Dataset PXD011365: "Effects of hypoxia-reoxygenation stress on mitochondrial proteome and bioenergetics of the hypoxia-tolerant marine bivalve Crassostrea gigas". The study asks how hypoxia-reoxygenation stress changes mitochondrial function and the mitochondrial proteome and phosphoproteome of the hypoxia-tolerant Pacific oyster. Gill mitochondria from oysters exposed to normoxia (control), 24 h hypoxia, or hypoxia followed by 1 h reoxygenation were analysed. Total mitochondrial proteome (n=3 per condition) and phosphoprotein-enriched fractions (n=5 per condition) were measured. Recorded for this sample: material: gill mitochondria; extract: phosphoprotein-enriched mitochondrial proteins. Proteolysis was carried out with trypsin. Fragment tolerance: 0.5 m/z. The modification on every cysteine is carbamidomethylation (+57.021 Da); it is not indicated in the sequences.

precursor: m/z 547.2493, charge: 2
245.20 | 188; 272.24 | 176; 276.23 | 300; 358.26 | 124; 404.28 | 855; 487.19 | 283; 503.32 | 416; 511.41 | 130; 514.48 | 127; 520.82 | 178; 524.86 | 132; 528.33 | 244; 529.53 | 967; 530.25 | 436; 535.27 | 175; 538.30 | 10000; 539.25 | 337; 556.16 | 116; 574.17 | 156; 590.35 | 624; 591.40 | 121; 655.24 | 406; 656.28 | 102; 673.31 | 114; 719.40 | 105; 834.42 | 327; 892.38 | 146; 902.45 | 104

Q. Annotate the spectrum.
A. 538.30 = parent-H2O++ | 404.28 = y3 | 590.35 = y5 | 503.32 = y4 | 834.42 = y7 | 276.23 = y2 | 487.19 = b4-NH3 | 591.40 = y5 isotope

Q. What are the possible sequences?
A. QMDESVQTR
P(correct): 0.99

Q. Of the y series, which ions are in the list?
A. y2, y3, y4, y5 and y7.